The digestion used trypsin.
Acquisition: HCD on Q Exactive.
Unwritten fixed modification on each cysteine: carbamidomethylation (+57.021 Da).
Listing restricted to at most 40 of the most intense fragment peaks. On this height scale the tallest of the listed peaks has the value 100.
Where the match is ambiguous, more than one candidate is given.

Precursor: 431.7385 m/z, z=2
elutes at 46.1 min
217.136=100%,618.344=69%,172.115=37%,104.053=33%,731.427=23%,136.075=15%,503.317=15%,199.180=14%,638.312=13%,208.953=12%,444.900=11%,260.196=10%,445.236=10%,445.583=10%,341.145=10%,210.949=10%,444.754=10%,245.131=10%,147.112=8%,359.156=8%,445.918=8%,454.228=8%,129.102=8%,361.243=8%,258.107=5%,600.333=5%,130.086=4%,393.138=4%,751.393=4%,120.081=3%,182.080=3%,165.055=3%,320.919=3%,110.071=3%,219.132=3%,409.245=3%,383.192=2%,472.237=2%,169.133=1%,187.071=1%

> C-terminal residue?
Lysine (K).

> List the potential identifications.
MIDAATLK
Estimated confidence: 0.99

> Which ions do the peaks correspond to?
* 217.136 = a2
* 618.344 = y6
* 104.053 = imm. M
* 731.427 = y7
* 503.317 = y5
* 260.196 = y2
* 245.131 = b2
* 147.112 = y1
* 359.156 = int(DAAT)
* 129.102 = y1-H2O
* 361.243 = y3
* 258.107 = int(DAA)
* 600.333 = y6-H2O
* 130.086 = y1-NH3
* 187.071 = int(DA)

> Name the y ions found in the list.
y1, y2, y3, y5, y6 and y7.

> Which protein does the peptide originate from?
Fibrinogen gamma chain (FGG, P02679), residues 104 to 111; it is shared, with other genes numbering 1.

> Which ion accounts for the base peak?
m/z 217.136 is a2: the first 2 residues (MI), charge 1+, minus CO.

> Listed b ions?
b2.